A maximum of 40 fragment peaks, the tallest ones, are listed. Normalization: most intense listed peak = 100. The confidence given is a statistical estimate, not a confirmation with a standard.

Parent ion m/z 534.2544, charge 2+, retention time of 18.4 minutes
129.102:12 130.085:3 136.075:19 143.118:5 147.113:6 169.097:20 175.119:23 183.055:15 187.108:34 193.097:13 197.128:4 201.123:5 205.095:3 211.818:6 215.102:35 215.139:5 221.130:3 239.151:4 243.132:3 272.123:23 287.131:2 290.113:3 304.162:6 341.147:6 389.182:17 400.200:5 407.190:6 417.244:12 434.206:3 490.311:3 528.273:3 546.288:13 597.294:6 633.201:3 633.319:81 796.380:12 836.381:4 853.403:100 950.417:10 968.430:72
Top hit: VN[Deamidated]GYSEIER (very high, 99%)
Chemical formula: C45H70N12O18; Precursor error: +1.1 ppm; Share of listed intensity explained: 75%; Bond coverage: 8 of 8; Protein: ATP synthase subunit b, chloroplastic (atpF, P56759); Position in protein: 97-105; Precursor neutral mass: 1066.494 Da
Ions assigned: {"175.119": "y1", "304.162": "y2", "417.244": "y3", "546.288": "y4", "633.319": "y5", "796.380": "y6", "853.403": "y7", "968.430": "y8", "215.102": "b2", "272.123": "b3", "287.131": "y2-NH3", "528.273": "y4-H2O", "836.381": "y7-NH3", "950.417": "y8-H2O", "187.108": "a2", "215.139": "int EI-CO", "243.132": "int EI", "136.075": "Imm-Y"}

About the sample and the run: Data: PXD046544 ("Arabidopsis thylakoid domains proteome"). Sample species: Arabidopsis thaliana. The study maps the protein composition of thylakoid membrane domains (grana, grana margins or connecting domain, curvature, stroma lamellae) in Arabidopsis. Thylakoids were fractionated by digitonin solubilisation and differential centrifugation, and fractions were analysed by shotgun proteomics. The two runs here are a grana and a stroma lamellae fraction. Experimental condition: strain: Col-0; genotype: wild type; material: thylakoid grana fraction. Cleavage enzyme: trypsin. Note that the data were acquired on Q Exactive with HCD fragmentation.